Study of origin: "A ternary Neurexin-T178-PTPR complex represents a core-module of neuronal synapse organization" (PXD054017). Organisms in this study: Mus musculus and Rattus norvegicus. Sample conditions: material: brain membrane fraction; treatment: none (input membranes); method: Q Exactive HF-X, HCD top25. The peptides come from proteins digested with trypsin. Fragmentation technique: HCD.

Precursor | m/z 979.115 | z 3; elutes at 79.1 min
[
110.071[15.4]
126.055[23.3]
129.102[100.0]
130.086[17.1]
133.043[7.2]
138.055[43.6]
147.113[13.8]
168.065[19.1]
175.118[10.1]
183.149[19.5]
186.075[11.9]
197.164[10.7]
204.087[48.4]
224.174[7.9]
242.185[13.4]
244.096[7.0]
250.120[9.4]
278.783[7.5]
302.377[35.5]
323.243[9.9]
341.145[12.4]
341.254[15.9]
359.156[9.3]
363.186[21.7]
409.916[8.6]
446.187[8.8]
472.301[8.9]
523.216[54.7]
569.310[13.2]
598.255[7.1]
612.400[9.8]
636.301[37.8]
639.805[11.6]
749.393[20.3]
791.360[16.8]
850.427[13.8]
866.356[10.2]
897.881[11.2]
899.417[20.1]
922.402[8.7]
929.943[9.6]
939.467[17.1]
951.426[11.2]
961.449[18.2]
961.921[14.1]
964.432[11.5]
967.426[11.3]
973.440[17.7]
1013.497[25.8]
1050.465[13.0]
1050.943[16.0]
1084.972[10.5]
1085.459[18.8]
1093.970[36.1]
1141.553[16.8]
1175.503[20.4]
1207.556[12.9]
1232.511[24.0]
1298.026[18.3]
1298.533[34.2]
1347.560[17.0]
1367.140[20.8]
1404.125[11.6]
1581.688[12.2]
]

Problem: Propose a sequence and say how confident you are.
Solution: KLVMNYSSSSQEMGDHQYTIIC(+57.02)SEK
Conf.: 0.99

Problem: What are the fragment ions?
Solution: 147.113: y1, 363.186: y3, 523.216: y4, 636.301: y5, 850.427: y7, 1013.497: y8, 1141.553: y9, 639.805: y10^2, 1581.688: y13, 791.360: y13^2, 1050.465: y18^2, 1175.503: y20^2, 1232.511: y21^2, 1298.026: y22^2, 1347.560: y23^2, 1404.125: y24^2, 242.185: b2, 341.254: b3, 472.301: b4, 749.393: b6, 897.881: b16^2, 961.921: b17^2, 1093.970: b19^2, 129.102: y1-H2O, 130.086: y1-NH3, 224.174: b2-H2O, 323.243: b3-H2O, 569.310: b5-NH3, 1207.556: b11-H2O, 1084.972: b19-H2O^2, 1085.459: b19-NH3^2, 973.440: parent-NH3^3, 110.071: imm H, 133.043: imm C(cam), 1298.533: y22^2 isotope

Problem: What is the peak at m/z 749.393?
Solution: The peak at m/z 749.393 is the ion b6, which here means the first 6 residues (KLVMNY), charge 1+.

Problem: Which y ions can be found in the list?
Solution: y1, y3, y4, y5, y7, y8, y9, y10, y13, y18, y20, y21, y22, y23 and y24.

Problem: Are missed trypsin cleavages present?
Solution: Cleavage was missed after K1, for a total of 1.